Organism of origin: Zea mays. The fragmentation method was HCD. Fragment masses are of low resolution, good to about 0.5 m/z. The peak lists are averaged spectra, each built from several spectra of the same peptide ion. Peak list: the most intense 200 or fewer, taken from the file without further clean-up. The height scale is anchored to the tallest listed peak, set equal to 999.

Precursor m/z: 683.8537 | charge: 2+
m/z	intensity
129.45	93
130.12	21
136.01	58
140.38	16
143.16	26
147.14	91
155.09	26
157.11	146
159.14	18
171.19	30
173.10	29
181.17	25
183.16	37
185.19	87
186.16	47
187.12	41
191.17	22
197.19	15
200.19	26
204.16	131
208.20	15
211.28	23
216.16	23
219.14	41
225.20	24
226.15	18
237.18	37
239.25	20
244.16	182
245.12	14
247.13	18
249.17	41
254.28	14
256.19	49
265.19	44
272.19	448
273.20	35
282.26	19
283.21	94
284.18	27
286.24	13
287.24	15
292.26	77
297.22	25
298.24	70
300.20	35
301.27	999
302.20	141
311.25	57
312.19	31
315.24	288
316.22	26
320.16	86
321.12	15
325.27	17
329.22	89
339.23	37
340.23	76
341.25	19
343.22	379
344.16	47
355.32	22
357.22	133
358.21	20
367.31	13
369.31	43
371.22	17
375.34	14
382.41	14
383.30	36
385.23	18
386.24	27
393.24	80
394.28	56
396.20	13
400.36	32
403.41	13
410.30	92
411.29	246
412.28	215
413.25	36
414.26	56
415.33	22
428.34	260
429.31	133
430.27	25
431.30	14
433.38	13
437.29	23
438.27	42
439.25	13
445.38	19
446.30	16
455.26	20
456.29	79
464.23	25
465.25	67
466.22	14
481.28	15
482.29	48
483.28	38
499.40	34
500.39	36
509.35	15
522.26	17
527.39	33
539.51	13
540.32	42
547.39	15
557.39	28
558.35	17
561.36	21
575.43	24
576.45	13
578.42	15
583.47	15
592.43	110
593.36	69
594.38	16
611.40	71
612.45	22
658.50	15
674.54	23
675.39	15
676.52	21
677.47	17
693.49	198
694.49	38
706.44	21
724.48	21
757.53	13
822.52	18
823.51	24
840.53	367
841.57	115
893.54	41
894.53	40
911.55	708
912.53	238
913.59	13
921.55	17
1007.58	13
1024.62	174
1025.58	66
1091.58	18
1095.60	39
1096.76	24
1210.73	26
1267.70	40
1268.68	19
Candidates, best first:
- VGDAIAFTYQPGK (prob. 99%)
PTMs: none
Formula: C63H95N15O19
Calculated monoisotopic mass: 1365.6929 Da
Order taken from the database: none
Ion assignments: 147.14 [y1] | 204.16 [y2] | 301.27 [y3] | 429.31 [y4] | 592.43 [y5] | 693.49 [y6] | 840.53 [y7] | 911.55 [y8] | 1024.62 [y9] | 1095.60 [y10] | 1210.73 [y11] | 1267.70 [y12] | 157.11 [b2] | 272.19 [b3] | 343.22 [b4] | 456.29 [b5] | 527.39 [b6] | 674.54 [b7] | 130.12 [y1-NH3] | 283.21 [y3-H2O] | 411.29 [y4-H2O] | 575.43 [y5-NH3] | 823.51 [y7-NH3] | 893.54 [y8-H2O] | 438.27 [b5-H2O] | 244.16 [a3] | 315.24 [a4] | 428.34 [a5] | 499.40 [a6] | 430.27 [y4 iso1] | 439.25 [b5-H2O iso1] | 694.49 [y6 iso1] | 841.57 [y7 iso1] | 912.53 [y8 iso1] | 1025.58 [y9 iso1] | 1096.76 [y10 iso1] | 1268.68 [y12 iso1]